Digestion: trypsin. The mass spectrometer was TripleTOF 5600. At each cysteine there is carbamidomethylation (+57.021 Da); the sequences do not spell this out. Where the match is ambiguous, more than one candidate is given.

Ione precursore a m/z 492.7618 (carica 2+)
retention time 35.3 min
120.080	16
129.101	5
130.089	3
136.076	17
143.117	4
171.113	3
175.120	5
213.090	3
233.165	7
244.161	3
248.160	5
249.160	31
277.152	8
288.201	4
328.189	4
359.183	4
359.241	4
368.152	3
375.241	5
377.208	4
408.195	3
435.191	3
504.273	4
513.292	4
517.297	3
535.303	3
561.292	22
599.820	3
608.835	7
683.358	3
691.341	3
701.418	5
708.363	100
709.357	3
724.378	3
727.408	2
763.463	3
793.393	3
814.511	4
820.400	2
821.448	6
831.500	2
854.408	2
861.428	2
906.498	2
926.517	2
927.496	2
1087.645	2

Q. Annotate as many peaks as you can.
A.
175.120	y1 +R
375.241	y3 +TV
504.273	y4 +E
561.292	y5 +G
708.363	y6 +F
821.448	y7 +L
277.152	b2 +YL
691.341	y6-NH3
249.160	a2
120.080	Imm-F
136.076	Imm-Y

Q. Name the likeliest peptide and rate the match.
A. YLFGETVR 99%

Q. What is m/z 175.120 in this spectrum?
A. m/z 175.120 represents y1, namely the last residue (R), charge 1+.